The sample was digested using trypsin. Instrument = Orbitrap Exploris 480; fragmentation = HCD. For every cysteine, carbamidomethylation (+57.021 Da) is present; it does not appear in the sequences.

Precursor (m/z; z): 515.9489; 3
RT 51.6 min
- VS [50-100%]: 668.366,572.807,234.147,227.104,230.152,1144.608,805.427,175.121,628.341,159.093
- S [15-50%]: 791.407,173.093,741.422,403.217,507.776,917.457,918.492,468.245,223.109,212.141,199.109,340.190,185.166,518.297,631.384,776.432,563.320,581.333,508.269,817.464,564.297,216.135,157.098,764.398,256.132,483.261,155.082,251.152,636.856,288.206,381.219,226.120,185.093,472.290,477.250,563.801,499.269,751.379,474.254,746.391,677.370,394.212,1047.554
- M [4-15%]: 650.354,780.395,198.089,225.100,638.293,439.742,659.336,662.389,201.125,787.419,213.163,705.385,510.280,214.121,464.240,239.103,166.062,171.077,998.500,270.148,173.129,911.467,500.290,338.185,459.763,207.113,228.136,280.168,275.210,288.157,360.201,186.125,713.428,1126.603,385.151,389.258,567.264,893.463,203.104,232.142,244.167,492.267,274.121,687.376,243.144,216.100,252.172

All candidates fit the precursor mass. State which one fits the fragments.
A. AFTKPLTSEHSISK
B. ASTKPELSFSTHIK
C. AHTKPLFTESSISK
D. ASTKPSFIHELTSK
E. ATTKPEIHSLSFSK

Pick E, ATTKPEIHSLSFSK. Matched b and y fragment ions: 1 for A, 1 for B, 2 for C, 2 for D and 18 for E.

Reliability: 99%
Annotation:
155.082,b2-18
173.093,b2
173.129,int(SL-28)
185.093,int(TT-18)
199.109,int(PE-28)
201.125,int(SL)
203.104,int(TT)
212.141,int(TK-18)
216.135,y2-18
225.100,int(HS)
227.104,int(PE)
230.152,int(TK)
234.147,y2
251.152,int(IH)
256.132,b3-18
270.148,int(SLS-18)
288.157,int(SLS)
338.185,int(IHS)
340.190,int(PEI)
381.219,y3
394.212,y7-18^2
403.217,y7^2
439.742,b8^2
459.763,y8^2
468.245,y4
474.254,b9-18^2
477.250,int(PEIH)
483.261,b9^2
510.280,prec-17^3
563.320,y5-18
563.801,y10-18^2
564.297,y10-18^2 M+1
572.807,y10^2
581.333,y5
628.341,b6
636.856,y11^2
650.354,y6-18
668.366,y6
677.370,int(PEIHSL)
687.376,y12^2
713.428,a7
741.422,b7
787.419,y7-18
805.427,y7
1047.554,y9
1126.603,y10-18
1144.608,y10